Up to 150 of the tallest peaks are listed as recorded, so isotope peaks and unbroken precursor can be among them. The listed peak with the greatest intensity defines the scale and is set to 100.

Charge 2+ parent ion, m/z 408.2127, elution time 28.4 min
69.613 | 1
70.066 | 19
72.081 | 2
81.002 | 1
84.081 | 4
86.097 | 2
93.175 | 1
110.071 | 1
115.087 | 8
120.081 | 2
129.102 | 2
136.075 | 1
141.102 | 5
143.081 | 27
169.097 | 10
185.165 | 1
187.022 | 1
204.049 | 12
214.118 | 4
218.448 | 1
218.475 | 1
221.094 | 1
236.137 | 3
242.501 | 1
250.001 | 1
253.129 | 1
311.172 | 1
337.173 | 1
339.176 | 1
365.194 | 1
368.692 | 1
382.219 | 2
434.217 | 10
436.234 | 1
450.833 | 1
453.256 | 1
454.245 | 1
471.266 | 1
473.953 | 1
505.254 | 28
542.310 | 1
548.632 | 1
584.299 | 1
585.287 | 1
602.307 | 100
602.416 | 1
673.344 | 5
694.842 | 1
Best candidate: AAAPAGRAM, secure, 98%
PTMs: none
Molecular formula: C33H58N12O10S
Calculated monoisotopic mass: 814.4120 Da
Source protein: Lactosylceramide alpha-2,3-sialyltransferase (ST3GAL5, Q9UNP4)
Residues: 21-29
Neutral mass: 814.411 Da
Residues whose order the peaks leave open: G6-R7, A8-M9
Peak assignments: immonium P = 70.066, a2+ = 115.087, AP-CO internal = 141.102, b2+ = 143.081, AP internal = 169.097, b3+ = 214.118, y2+ = 221.094, y5++ = 253.129, b4+ = 311.172, y7++ = 337.173, PAGR internal = 382.219, y4+ = 434.217, PAGRA internal = 453.256, y5+ = 505.254, y6+ = 602.307, y7+ = 673.344

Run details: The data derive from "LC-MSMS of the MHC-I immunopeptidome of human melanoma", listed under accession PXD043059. The sample is from Homo sapiens. Tissue or cell lysis in CHAPS buffer, MHC I immunoprecipitation with W6/32 antibody beads, acid elution, C18 stage-tip peptide isolation; nanoLC-MS/MS on Orbitrap (Q Exactive HF / HF-X), positive mode, data-dependent acquisition. The workflow contained no protease digestion step.